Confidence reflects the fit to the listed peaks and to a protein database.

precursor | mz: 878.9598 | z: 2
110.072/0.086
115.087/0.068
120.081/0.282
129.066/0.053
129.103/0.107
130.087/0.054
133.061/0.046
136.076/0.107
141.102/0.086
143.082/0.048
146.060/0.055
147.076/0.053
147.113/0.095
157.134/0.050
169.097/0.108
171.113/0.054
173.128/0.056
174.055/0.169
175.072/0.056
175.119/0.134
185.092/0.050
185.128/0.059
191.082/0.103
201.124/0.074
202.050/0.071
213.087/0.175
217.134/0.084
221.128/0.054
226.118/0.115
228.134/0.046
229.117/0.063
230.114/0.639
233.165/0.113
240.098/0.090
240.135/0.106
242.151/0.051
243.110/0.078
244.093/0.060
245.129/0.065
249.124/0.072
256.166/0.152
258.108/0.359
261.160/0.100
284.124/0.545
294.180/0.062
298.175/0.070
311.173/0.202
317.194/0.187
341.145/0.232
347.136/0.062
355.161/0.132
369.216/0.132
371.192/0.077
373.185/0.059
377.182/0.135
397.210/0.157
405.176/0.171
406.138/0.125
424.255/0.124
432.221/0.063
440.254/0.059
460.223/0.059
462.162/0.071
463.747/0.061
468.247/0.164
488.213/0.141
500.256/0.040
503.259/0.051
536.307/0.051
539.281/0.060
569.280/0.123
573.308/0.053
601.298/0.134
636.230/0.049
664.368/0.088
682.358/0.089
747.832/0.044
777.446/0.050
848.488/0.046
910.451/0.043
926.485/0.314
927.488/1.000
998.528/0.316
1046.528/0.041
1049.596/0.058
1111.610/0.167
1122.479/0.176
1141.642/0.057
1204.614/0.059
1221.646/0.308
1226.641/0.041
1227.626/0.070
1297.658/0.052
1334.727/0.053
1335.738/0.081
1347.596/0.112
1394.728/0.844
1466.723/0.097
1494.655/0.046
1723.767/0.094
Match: SSTFIGNTTAIQELFK
Certainty: strong
Calculated mass: 1755.9043 Da
Mass error: +0.4 ppm
Intensity explained: 16%
Cleavages seen: 9 of 15
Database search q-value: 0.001
Measured neutral mass: 1755.905 Da
Termini: one end was not made by the enzyme
Order taken from the database: T3-F4, G6-T9, E13-L14
Peak assignments: imm. F (120.08), y1-H2O (129.10), y1-NH3 (130.09), a2 (147.08), y1 (147.11), b2 (175.07), b3-H2O (258.11), y2 (294.18), b4-H2O (405.18), y4 (536.31), y5 (664.37), y6 (777.45), y7 (848.49), y11-NH3 (1204.61), y11 (1221.65), y12 (1334.73), y12 iso1 (1335.74)

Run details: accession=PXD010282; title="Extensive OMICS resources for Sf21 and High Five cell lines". Species in the dataset: Spodoptera frugiperda and Trichoplusia ni. The sample: strain: Sf21; material: cells; extract: tryptic peptides, high pH reversed-phase prefractionated; method: MaxQuant Andromeda peak list, HCD FTMS. Cleaved with trypsin. Fragment m/z values are singly charged equivalents where a charge could be assigned, and as recorded otherwise.